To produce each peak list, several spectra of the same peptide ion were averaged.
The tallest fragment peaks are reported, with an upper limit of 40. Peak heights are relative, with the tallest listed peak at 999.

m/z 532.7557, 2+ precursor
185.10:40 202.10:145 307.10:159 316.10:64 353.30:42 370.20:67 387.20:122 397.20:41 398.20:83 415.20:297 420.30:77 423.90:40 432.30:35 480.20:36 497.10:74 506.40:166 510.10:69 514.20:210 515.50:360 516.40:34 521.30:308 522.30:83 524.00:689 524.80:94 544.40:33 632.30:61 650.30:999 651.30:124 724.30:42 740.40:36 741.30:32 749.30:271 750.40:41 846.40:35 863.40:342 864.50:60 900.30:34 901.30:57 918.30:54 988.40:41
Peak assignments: 307.10 y2 +C[+57.0215]K | 420.30 y3 +L | 521.30 y4 +T | 650.30 y5 +E | 749.30 y6 +V | 863.40 y7 +N | 432.30 y7^2+ | 202.10 b2 +SN | 316.10 b3 +N | 415.20 b4 +V | 918.30 b8 | 632.30 y5-18 | 846.40 y7-17 | 480.20 y8-18^2+ | 185.10 b2-17 | 397.20 b4-18 | 398.20 b4-17 | 740.40 b7-18 | 900.30 b8-18 | 901.30 b8-17 | 387.20 a4 | 524.00 precursor-18^2+ | 522.30 y4 13C | 651.30 y5 13C | 750.40 y6 13C | 864.50 y7 13C
Top hit: SNNVETLC[+57.0215]K
Certainty: 99%
Other possibilities: none
Mods: carbamidomethylation on C8 | Elemental formula: C42H73N13O17S | Theoretical neutral mass: 1063.4968 Da | Cleavages seen: 7 of 8 | Protein match: Pyruvate kinase (pyk1, Q10208) | Protein positions: 38-46 | Organism: Schizosaccharomyces pombe | Order not shown by the fragments: S1-N2

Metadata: This sample is of Schizosaccharomyces pombe origin. Tandem mass spectra were obtained by CID. Fragment m/z values are accurate only to about 0.5.